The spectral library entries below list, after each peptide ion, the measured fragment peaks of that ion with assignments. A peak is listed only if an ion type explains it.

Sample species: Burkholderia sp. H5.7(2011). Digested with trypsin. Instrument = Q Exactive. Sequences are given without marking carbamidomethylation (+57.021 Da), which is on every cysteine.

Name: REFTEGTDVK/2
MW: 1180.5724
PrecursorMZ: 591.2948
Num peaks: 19
84.081 18 imm. K-NH3
129.103 30 y1-H2O
130.087 17 y1-NH3
147.113 38 y1
228.171 5 y2-H2O
246.182 44 y2
402.189 2 b7-H2O++
519.284 4 y5
534.266 3 b4
582.291 7 parent-H2O++
663.312 10 b5
720.331 4 b6
732.346 10 y7-NH3
803.366 3 b7-H2O
821.381 3 b7
918.396 3 b8-H2O
919.382 7 b8-NH3
936.408 100 b8
1035.474 11 b9
Probability correct: 99%

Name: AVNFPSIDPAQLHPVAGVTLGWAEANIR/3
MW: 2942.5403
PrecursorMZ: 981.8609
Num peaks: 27
214.120 4 int VN
234.124 23 int NF-CO
262.119 6 int NF
285.156 85 b3
297.158 5 int PAQ
404.230 18 a4
410.240 4 int PAQL
413.204 15 int PSID
432.226 11 b4
473.285 5 y4
547.303 9 int PAQLH
673.360 6 y6
859.440 5 y7
916.464 15 y8
1029.546 5 y9
1050.573 75 y20++
1108.093 15 y21++
1130.595 10 y10
1164.618 4 y22++
1208.150 11 y23++
1247.668 5 y24-H2O++
1256.667 100 y24++
1286.698 10 y12
1330.205 7 y25++
1357.733 9 y13
1553.850 53 y15
1690.899 11 y16
Probability correct: 99%